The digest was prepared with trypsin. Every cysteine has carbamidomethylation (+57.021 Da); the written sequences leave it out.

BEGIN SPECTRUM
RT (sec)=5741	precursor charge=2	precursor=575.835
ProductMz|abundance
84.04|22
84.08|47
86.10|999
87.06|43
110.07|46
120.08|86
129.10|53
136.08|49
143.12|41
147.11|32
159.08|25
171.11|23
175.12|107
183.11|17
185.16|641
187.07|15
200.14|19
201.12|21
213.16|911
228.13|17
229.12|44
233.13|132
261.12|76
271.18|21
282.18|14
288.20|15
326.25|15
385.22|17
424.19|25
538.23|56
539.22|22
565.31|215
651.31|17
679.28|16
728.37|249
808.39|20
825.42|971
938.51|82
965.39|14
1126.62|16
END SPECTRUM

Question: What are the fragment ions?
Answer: y1 +R = 175.12 | y2 +I = 288.20 | y4 +YN = 565.31 | y5 +Y = 728.37 | y6 +P = 825.42 | y7 +I = 938.51 | b2 +VL = 213.16 | b3 +I = 326.25 | y2-NH3 = 271.18 | y3-NH3 = 385.22 | y6-NH3 = 808.39 | a2 = 185.16 | int NI-CO = 200.14 | int NI = 228.13 | int PY-CO = 233.13 | int PY = 261.12 | int PYY = 424.19 | int PYYN = 538.23 | imm L/I = 86.10 | imm N = 87.06 | imm Y = 136.08

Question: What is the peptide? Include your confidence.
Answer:
* VLIPYYNIR (99%)

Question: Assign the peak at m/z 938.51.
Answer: For m/z 938.51, the assignment is y7: the last 7 residues (IPYYNIR), charge 1+.

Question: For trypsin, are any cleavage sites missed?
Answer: No site was missed.

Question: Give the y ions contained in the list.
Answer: y1, y2, y4, y5, y6 and y7.

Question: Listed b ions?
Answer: b2 and b3.